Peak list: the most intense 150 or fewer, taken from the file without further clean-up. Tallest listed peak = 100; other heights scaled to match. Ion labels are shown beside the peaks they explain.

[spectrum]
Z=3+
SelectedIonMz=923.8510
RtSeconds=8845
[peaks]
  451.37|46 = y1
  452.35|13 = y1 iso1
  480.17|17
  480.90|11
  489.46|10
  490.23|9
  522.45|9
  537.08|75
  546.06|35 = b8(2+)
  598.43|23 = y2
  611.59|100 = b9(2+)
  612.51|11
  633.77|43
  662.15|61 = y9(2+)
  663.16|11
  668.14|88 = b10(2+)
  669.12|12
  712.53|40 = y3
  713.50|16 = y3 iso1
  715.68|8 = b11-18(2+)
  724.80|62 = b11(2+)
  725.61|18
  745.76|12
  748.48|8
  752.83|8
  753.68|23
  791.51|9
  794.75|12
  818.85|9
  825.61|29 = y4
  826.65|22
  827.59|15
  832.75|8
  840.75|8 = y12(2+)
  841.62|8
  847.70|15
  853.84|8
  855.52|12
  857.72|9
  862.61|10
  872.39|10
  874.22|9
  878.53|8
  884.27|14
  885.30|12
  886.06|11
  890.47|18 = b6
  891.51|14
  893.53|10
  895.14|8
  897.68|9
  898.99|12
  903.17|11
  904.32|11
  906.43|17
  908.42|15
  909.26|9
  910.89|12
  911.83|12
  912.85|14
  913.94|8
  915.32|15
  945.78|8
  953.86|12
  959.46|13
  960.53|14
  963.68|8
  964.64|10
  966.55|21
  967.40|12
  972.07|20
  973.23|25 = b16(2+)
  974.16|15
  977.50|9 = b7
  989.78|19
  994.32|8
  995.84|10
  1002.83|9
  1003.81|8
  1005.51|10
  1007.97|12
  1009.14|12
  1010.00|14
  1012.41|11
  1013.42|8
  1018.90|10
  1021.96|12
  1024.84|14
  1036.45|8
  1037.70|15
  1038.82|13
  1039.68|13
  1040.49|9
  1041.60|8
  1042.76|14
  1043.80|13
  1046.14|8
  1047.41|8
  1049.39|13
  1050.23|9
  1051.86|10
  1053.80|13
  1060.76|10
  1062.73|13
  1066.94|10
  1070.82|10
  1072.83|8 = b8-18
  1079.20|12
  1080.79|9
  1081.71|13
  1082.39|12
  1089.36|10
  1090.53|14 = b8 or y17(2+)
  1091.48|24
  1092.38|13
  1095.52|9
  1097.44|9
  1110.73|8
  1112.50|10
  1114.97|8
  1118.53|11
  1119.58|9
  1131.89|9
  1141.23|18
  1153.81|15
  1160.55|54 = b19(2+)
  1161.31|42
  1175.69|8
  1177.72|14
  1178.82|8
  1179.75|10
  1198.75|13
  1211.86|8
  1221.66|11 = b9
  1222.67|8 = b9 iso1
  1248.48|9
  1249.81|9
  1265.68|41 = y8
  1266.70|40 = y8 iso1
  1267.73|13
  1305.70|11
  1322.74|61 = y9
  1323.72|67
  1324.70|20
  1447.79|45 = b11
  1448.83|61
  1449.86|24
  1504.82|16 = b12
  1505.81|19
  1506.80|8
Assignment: (+304.21)-ATNEGLSLMLIGPEDVINFK(+304.21) 0.99
Chemical formula: C112[13C]14H207N25[15N]4O37S | From protein: ATP-dependent RNA helicase DDX24 (DDX24, Q9GZR7) | Measured neutral mass: 2768.531 Da

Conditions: Species sampled: Homo sapiens. Sample details: strain: HEK293T; material: cultured cells; extract: AHA-labelled newly synthesized proteins, streptavidin enrichment. The digestion used trypsin. Instrument = Orbitrap Fusion Lumos; fragmentation = CID. Fragment m/z values are accurate only to about 0.5.